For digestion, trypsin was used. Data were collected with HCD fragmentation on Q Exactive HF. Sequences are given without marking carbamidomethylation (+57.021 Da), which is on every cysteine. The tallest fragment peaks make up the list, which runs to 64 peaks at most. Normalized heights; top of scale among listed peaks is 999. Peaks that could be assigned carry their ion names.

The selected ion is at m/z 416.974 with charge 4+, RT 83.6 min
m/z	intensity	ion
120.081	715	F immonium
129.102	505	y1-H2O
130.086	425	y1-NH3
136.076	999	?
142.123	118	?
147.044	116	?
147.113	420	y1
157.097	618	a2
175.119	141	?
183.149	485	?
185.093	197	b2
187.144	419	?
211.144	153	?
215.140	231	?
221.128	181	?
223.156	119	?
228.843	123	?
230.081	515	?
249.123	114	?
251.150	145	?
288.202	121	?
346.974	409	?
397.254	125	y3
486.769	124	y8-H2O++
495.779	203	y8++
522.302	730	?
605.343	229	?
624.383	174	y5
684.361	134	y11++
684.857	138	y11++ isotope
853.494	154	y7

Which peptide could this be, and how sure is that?
- SPLTFEHTQNLHIK [very strong]

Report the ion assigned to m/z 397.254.
m/z 397.254 is identified as y3, representing the last 3 residues (HIK), charge 1+.

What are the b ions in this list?
b2.